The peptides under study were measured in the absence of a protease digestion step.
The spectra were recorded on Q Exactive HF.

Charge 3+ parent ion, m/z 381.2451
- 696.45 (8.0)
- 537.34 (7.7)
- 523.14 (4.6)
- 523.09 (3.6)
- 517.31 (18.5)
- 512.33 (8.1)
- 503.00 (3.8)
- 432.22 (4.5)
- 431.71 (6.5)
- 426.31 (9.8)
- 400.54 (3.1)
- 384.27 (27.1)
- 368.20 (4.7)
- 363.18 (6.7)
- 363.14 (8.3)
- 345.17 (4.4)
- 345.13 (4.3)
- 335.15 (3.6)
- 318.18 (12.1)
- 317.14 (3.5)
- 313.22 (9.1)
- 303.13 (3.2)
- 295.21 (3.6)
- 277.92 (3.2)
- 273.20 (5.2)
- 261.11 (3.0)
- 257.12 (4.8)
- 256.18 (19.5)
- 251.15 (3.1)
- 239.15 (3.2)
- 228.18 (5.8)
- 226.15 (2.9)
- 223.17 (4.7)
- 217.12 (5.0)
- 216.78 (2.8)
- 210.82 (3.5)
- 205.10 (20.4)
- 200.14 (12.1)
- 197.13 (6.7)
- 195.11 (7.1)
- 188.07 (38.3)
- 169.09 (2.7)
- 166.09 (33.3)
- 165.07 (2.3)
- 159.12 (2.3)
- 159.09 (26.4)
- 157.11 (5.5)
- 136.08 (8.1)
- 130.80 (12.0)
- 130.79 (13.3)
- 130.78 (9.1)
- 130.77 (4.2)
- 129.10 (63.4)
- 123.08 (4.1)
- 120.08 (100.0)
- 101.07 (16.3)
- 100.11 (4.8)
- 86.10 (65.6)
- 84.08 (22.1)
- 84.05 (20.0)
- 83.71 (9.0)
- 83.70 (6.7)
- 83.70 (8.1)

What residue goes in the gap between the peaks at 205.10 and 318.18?
The two peaks differ by 113.08; this matches leucine or isoleucine (L/I), residue mass 113.08.

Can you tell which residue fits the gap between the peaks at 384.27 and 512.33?
Gap of 128.06 observed, consistent with residue mass 128.06 for glutamine (Q).

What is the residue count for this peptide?
Residues: 9.

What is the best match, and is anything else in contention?
RVKQIAKLW
Assignment confidence: confident, 99%

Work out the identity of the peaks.
immonium Q-17 84.05, immonium K-17 84.08, immonium L/I 86.10, immonium Q 101.07, immonium W 159.09, y1 205.10, a2 228.18, b2-17 239.15, b2 256.18, int IAK 313.22, y2 318.18, b3 384.27, int IAKL 426.31, b4 512.33, y4 517.31, b6 696.45

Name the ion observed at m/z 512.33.
m/z 512.33 is assigned as b4, that is, the first 4 residues (RVKQ), charge 1+.